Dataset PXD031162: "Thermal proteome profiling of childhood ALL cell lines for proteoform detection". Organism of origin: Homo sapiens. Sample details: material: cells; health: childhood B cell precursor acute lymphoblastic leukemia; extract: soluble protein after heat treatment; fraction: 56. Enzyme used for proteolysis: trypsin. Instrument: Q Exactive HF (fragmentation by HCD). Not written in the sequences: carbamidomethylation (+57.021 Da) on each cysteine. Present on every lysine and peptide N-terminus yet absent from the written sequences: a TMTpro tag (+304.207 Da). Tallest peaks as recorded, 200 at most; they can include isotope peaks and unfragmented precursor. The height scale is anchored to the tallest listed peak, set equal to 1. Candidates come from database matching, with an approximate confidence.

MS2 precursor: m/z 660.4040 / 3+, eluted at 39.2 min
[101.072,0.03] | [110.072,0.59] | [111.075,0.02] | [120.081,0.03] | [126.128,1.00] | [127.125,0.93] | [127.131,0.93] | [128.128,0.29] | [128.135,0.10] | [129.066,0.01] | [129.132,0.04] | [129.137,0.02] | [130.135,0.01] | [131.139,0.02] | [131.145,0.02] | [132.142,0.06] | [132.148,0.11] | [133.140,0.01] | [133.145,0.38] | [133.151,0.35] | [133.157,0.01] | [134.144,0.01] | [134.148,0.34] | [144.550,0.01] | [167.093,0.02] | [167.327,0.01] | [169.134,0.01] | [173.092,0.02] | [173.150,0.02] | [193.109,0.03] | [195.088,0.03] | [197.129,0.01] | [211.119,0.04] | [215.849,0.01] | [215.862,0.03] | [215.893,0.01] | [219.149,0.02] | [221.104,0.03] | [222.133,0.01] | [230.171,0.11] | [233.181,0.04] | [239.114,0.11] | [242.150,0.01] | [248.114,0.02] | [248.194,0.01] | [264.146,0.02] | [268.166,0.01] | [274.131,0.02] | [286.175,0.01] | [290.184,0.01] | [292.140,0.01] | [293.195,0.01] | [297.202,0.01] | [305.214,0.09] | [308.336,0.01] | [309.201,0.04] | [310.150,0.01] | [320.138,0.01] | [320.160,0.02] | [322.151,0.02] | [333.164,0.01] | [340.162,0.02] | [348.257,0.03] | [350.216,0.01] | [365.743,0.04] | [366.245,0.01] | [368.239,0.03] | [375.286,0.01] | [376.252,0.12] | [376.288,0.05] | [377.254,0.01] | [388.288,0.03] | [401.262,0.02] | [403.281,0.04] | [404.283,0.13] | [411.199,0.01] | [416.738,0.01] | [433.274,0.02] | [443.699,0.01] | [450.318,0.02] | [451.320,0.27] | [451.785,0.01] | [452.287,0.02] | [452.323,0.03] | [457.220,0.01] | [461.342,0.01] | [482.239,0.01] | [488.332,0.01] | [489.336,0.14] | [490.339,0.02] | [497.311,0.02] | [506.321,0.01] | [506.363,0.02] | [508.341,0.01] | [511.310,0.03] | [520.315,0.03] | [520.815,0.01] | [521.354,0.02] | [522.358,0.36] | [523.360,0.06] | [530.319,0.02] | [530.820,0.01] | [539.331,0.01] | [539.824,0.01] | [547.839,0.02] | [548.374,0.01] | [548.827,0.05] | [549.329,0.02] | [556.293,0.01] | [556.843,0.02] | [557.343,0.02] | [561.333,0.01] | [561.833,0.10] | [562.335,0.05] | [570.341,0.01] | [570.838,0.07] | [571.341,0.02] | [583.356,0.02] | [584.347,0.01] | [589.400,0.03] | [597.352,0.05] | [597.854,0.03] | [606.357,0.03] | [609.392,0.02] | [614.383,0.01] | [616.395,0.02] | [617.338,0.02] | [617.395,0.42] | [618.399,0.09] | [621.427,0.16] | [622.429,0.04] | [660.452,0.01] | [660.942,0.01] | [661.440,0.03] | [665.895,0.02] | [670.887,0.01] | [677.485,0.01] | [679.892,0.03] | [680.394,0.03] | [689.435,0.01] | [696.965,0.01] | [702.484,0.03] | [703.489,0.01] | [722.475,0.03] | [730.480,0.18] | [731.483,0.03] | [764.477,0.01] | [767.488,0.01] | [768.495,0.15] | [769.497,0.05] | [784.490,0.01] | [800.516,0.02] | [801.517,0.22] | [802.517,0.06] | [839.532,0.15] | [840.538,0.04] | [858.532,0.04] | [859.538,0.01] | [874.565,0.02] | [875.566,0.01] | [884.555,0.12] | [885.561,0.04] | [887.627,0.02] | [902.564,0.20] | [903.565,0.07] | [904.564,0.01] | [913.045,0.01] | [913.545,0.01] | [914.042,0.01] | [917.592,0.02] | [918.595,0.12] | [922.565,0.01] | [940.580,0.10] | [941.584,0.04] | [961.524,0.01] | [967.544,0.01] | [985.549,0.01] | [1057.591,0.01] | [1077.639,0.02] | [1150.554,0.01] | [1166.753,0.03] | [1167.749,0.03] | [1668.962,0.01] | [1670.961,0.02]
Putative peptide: ALQIATHTAFVAK
Assignment confidence: confident, 99%
Modified residues: only the fixed ones; Calculated mass: 1978.1861 Da; Precursor mass error: +2.1 ppm; Intensity explained: 83%; From protein: Lamina-associated polypeptide 2, isoform alpha (TMPO, P42166); Observed mass: 1978.190 Da; Residues whose order the peaks leave open: none
Assignments: immonium Q = 101.072 | immonium H = 110.072 | immonium H 13C = 111.075 | immonium F = 120.081 | reporter = 126.128 | reporter = 127.125 | reporter = 127.131 | reporter = 128.128 | reporter = 128.135 | reporter = 129.132 | reporter = 129.137 | reporter = 130.135 | reporter = 131.139 | reporter = 131.145 | reporter = 132.142 | reporter = 132.148 | reporter = 133.140 | reporter = 133.145 | reporter = 133.151 | reporter = 133.157 | reporter = 134.144 | reporter = 134.148 | int(AT) = 173.092 | int(TH-CO) = 211.119 | int(TH-H2O) = 221.104 | int(TH) = 239.114 | int(LQ) = 242.150 | int(IAT-H2O) = 268.166 | int(IAT) = 286.175 | int(ATH-H2O) = 292.140 | cleaved tag = 305.214 | int(ATH) = 310.150 | int(TAF) = 320.160 | int(THT-H2O) = 322.151 | int(THT) = 340.162 | a1 = 348.257 | b1 = 376.252 | b1 13C = 377.254 | int(ATHT) = 411.199 | y1 = 451.320 | y1 13C = 452.323 | int(HTAF) = 457.220 | a2 = 461.342 | b2 = 489.336 | b2 13C = 490.339 | b7-H2O++ = 511.310 | b7++ = 520.315 | b7++ 13C = 520.815 | y2 = 522.358 | y2 13C = 523.360 | y7-H2O++ = 530.319 | y7-H2O++ 13C = 530.820 | b8-H2O++ = 561.833 | b8-H2O++ 13C = 562.335 | b8++ = 570.838 | b8++ 13C = 571.341 | a3 = 589.400 | b9-H2O++ = 597.352 | b9-H2O++ 13C = 597.854 | b9++ = 606.357 | b3 = 617.395 | b3 13C = 618.399 | y3 = 621.427 | y3 13C = 622.429 | b10-H2O++ = 670.887 | b10++ = 679.892 | b10++ 13C = 680.394 | a4 = 702.484 | a4 13C = 703.489 | b4 = 730.480 | b4 13C = 731.483 | y4 = 768.495 | y4 13C = 769.497 | b5-NH3 = 784.490 | b5 = 801.517 | b5 13C = 802.517 | y5 = 839.532 | y5 13C = 840.538 | a6 = 874.565 | a6 13C = 875.566 | b6-H2O = 884.555 | b6-H2O 13C = 885.561 | b6 = 902.564 | b6 13C = 903.565 | b6 13C2 = 904.564 | y6-H2O = 922.565 | y6 = 940.580 | y6 13C = 941.584 | y7 = 1077.639